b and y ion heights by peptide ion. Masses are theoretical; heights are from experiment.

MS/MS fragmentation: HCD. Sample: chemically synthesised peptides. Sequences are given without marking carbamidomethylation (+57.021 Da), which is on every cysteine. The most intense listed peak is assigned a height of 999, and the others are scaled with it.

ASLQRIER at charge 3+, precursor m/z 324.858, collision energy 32
159.076 80 b2
175.119 999 y1
287.177 40 y4(2+)
304.162 170 y2
351.206 250 y5(2+)
407.748 519 y6(2+)
417.246 230 y3
451.264 829 y7(2+)
556.320 220 b5

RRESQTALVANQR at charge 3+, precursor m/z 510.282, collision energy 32
157.108 50 b2(2+)
175.119 330 y1
221.630 240 b3(2+)
244.632 20 y4(2+)
265.146 100 b4(2+)
294.167 60 y5(2+)
303.178 60 y2
313.210 30 b2
329.175 140 b5(2+)
350.709 40 y6(2+)
379.699 240 b6(2+)
415.217 480 b7(2+)
417.220 210 y3
436.751 20 y8(2+)
471.759 719 b8(2+)
488.258 939 y4
521.294 749 b9(2+)
529.284 40 b4
556.812 480 b10(2+)
587.326 999 y5
613.834 460 b11(2+)
677.863 250 b12(2+)
686.868 230 y12(2+)
700.410 659 y6
771.447 350 y7
829.427 30 b7
872.495 170 y8
942.512 20 b8
1000.553 40 y9
1087.585 100 y10
1216.628 20 y11

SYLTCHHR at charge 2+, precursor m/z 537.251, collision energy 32
175.119 280 y1
251.103 579 b2
305.137 70 y4(2+)
312.178 240 y2
355.661 250 y5(2+)
364.187 100 b3
412.203 460 y6(2+)
449.237 210 y3
465.234 40 b4
493.735 160 y7(2+)
609.267 400 y4
710.315 999 y5
762.324 30 b6
823.399 769 y6
899.383 30 b7

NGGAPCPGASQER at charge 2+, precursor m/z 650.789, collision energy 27
172.072 100 b2
175.119 10 y1
229.093 430 b3
300.130 360 b4
372.685 10 y7(2+)
397.183 20 b5
452.701 30 y8(2+)
501.227 929 y9(2+)
519.252 50 y4
536.746 80 y10(2+)
557.214 50 b6
565.256 20 y11(2+)
590.289 20 y5
593.767 20 y12(2+)
647.311 20 y6
744.363 470 y7
782.325 10 b9
904.394 60 y8
1001.447 999 y9
1072.484 30 y10
1129.505 20 y11

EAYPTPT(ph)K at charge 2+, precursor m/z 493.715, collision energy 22
147.113 50 y1
201.087 220 b2
312.144 380 y5(2+)
364.150 100 b3
393.675 170 y6(2+)
425.180 170 y3
526.227 140 y4
623.280 999 y5
786.343 190 y6
857.380 30 y7

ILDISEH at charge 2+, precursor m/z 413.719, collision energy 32
156.077 999 y1
227.175 90 b2
285.119 170 y2
342.202 60 b3
372.151 400 y3
485.235 180 y4
600.262 420 y5
713.346 230 y6

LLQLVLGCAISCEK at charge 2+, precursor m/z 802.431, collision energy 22
147.113 40 y1
227.175 50 b2
276.155 30 y2
355.234 260 b3
436.186 100 y3
468.318 230 b4
523.218 370 y4
567.386 519 b5
636.302 70 y5
680.471 410 b6
689.347 290 y12(2+)
707.339 80 y6
737.492 110 b7
745.889 30 y13(2+)
867.370 190 y7
897.523 30 b8
924.391 999 y8
968.560 80 b9
1037.475 779 y9
1081.644 180 b10
1136.544 280 y10
1168.676 50 b11
1249.628 150 y11
1377.687 40 y12
1457.749 20 b13

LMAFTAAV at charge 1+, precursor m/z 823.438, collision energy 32
118.086 30 y1
189.123 220 y2
245.132 809 b2
260.160 70 y3
316.169 999 b3
361.208 80 y4
463.237 70 b4
508.277 40 y5
564.285 80 b5
635.322 150 b6
706.359 60 b7

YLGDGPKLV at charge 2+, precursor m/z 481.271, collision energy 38
118.086 195 y1
231.170 156 y2
277.155 350 b2
334.176 52 b3
359.265 156 y3
449.203 39 b4
456.318 376 y4
513.340 571 y5
628.366 117 y6
685.388 999 y7
731.372 26 b7
798.472 337 y8
844.456 26 b8

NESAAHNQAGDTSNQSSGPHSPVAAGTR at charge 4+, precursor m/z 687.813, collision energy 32
175.119 121 y1
244.093 530 b2
331.125 61 b3
333.188 76 y3
404.225 76 y4
426.683 151 b8(2+)
475.262 182 y5
496.767 76 y10(2+)
525.278 76 y11(2+)
568.794 333 y12(2+)
609.286 121 y19(3+)
610.258 121 b6
612.310 590 y13(2+)
671.383 666 y7
676.339 257 y14(2+)
733.361 530 y15(2+)
758.416 348 y8
759.352 272 y23(3+)
763.317 76 b15(2+)
776.877 590 y16(2+)
783.031 76 y24(3+)
806.710 182 y25(3+)
827.401 409 y17(2+)
835.720 999 y26(3+)
852.359 212 b8
878.734 76 y27(3+)
884.914 242 y18(2+)
913.425 636 y19(2+)
923.397 106 b9
948.943 303 y20(2+)
992.527 121 y10
1049.549 197 y11
1069.994 242 y22(2+)
1136.581 76 y12
1196.493 61 b12
1223.613 91 y13

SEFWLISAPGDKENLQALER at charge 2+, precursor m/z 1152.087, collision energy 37
175.119 180 y1
217.082 649 b2
304.162 50 y2
364.150 969 b3
417.246 70 y3
488.283 150 y4
550.230 480 b4
616.341 80 y5
636.831 20 y11(2+)
663.314 270 b5
685.357 260 y12(2+)
720.876 40 y13(2+)
729.425 80 y6
764.392 40 y14(2+)
776.398 30 b6
820.934 20 y15(2+)
843.468 260 y7
908.449 10 b16(2+)
972.511 110 y8
1100.606 649 y9
1215.633 50 y10
1272.654 100 y11
1369.707 999 y12
1440.744 230 y13
1527.776 599 y14
1640.860 220 y15
1753.944 70 y16
1940.024 20 y17

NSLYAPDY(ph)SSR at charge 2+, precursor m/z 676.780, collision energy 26
175.119 20 y1
202.082 150 b2
315.166 450 b3
402.650 100 y6(2+)
438.168 70 y7(2+)
478.230 120 b4
519.700 30 y8(2+)
549.267 70 b5
576.242 50 y9(2+)
592.213 50 y4
707.240 30 y5
804.292 999 y6
875.329 709 y7
1038.393 669 y8
1151.477 80 y9